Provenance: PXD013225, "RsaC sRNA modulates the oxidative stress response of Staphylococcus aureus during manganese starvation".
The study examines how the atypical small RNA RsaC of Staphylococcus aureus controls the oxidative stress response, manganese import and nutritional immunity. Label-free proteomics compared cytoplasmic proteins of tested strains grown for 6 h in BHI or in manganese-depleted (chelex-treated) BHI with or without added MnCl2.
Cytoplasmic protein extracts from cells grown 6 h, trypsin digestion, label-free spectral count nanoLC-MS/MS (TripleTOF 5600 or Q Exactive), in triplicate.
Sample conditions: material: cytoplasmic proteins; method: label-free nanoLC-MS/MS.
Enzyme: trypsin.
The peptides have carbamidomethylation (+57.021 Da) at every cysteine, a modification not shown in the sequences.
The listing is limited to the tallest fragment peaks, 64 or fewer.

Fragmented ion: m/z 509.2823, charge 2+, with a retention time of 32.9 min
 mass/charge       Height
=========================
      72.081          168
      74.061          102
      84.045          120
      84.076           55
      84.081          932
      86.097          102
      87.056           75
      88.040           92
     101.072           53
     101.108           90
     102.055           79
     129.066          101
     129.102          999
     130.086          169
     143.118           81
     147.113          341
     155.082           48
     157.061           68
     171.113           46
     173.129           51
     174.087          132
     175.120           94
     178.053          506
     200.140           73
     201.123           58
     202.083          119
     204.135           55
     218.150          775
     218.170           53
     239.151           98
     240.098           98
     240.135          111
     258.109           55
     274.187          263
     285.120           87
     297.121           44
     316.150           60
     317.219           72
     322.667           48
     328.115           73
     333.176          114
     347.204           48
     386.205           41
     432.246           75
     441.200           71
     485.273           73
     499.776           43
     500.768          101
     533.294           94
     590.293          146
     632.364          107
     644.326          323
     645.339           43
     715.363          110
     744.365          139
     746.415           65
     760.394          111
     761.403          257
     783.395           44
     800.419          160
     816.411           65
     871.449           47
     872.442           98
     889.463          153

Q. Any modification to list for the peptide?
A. None to report.

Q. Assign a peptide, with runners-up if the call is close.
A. KQEVTVDAK (confident, 99%)

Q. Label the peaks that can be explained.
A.
72.081,imm. V
74.061,imm. T
84.045,imm. E-H2O
84.081,imm. K-NH3
88.040,imm. D
101.072,imm. Q
101.108,a1
102.055,imm. E
129.102,y1-H2O
130.086,y1-NH3
147.113,y1
200.140,y2-H2O
201.123,y2-NH3
218.150,y2
239.151,b2-H2O
240.135,b2-NH3
316.150,y3-NH3
333.176,y3
386.205,b3
432.246,y4
485.273,b4
500.768,p-NH3++
533.294,y5
632.364,y6
761.403,y7
783.395,b7-NH3
800.419,b7
871.449,b8
872.442,y8-NH3
889.463,y8
Likely interfering peptide: NSTAPDDIGK, charge 2, m/z 509.25; its peaks: b2 202.083, y2 204.135, y3 317.219, y6 644.326, y7 715.363, y8 816.411